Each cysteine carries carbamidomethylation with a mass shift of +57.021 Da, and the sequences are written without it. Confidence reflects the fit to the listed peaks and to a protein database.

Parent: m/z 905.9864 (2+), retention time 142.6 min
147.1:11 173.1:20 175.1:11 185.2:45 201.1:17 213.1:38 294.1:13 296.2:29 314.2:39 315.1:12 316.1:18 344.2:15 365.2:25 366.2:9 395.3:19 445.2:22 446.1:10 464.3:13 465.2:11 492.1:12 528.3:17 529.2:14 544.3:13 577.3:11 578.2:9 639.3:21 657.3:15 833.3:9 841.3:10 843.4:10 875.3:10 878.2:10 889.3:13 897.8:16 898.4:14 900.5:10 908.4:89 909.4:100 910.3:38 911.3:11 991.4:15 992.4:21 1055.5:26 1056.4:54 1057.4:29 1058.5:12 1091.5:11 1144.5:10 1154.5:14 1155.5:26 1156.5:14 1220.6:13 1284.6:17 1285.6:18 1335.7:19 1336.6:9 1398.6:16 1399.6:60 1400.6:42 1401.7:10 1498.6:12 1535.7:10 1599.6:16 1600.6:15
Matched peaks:
| m/z | ion |
|---|---|
| 147.1 | y1 |
| 294.1 | y2 |
| 365.2 | y3 |
| 464.3 | y4 |
| 577.3 | y5 |
| 908.4 | y8 |
| 1055.5 | y9 |
| 1154.5 | y10 |
| 1398.6 | y12 |
| 213.1 | b2 |
| 314.2 | b3 |
| 528.3 | b5 |
| 657.3 | b6 |
| 296.2 | b3-H2O |
| 395.3 | b4-H2O |
| 639.3 | b6-H2O |
| 185.2 | a2 |
Peptide: LVTVDEVM(ox)PSFLVAFK - almost certain
Mods: oxidation on M8; Theoretical neutral mass: 1809.9587 Da; Precursor error: -0.2 ppm; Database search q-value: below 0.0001; Precursor neutral mass: 1809.958 Da

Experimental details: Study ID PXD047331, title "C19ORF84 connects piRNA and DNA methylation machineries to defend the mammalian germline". The origin of the sample is Mus musculus. Peptides were generated by digestion with trypsin. Peptides were fragmented with HCD and the spectra were recorded on Orbitrap Fusion Lumos. Low-resolution MS/MS; allow 0.5 m/z on fragment masses.